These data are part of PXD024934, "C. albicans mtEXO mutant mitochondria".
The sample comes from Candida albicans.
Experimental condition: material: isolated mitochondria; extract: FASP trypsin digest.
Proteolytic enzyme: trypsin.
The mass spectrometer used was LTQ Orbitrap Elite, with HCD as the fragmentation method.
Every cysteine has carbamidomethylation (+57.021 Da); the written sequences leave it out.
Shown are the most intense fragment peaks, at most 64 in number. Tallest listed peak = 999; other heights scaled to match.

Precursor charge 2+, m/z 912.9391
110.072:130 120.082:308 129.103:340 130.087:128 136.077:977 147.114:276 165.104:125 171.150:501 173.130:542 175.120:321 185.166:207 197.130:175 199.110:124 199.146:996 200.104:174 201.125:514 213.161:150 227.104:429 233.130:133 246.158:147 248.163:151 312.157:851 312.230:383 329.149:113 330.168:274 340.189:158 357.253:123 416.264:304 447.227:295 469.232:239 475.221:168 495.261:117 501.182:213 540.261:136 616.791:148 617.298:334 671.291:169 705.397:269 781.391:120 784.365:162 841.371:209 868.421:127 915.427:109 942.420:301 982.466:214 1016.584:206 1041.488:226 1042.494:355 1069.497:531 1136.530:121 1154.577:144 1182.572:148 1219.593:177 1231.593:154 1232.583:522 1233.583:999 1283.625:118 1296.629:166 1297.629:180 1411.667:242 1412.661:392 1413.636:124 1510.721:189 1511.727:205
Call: SDPELEIVTGGSYDNTK
Reliability: good
Modified residues: none | Elemental formula: C77H121N19O32 | Error: +11.6 ppm | Matched intensity: 18% | Cleavages seen: 7 of 16 | Protein match: Multifunctional fusion protein (PUT2, Q5AK46)
Peak assignments: 129.103 [y1-H2O] | 130.087 [y1-NH3] | 136.077 [immonium Y] | 147.114 [y1] | 248.163 [y2] | 671.291 [b6] | 784.365 [b7] | 841.371 [y8] | 942.420 [y9] | 1041.488 [y10] | 1154.577 [y11] | 1283.625 [y12]